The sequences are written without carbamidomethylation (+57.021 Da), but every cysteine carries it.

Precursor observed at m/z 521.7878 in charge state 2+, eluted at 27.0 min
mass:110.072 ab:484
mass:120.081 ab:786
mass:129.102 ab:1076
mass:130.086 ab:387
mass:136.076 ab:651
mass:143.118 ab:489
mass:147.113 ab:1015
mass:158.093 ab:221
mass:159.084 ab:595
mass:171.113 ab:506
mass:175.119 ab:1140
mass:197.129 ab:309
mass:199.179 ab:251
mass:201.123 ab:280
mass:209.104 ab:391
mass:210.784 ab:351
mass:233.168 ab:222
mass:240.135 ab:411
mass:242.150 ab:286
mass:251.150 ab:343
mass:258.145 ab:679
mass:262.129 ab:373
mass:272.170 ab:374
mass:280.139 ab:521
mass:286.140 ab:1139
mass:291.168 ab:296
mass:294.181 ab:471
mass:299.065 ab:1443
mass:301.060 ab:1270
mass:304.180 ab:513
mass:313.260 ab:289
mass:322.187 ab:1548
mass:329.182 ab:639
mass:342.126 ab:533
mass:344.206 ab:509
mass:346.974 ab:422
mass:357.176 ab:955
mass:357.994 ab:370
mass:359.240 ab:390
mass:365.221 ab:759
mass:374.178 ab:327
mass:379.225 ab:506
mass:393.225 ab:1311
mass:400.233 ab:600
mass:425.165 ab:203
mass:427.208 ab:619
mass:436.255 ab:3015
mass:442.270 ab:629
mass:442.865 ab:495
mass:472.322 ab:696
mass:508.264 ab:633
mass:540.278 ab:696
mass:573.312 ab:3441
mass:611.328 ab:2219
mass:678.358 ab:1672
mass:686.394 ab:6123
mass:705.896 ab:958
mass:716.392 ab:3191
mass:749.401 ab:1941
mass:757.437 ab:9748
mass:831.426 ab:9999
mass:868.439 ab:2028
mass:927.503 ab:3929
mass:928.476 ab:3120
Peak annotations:
y6	686.394
b9	868.439
y1	175.119
b4	357.176
imm(F)	120.081
a4	329.182
b2	171.113
a2	143.118
y2	272.170
b3	242.150
y1-NH3	158.093
Proposed sequence: AVADAFVPPR
Match confidence: 0.60
Alternative assignments: something unlisted [0.40]
Measured neutral mass: 1041.561 Da

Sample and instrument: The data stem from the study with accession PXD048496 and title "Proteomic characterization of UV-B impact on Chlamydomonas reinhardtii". Organism: Chlamydomonas reinhardtii. Sample conditions: material: cells, membrane-enriched pellet; treatment: control (UV-B blocked); time: 16 h; medium: High Salt Medium. The proteins had been digested by trypsin. Instrument for these spectra: Q Exactive HF.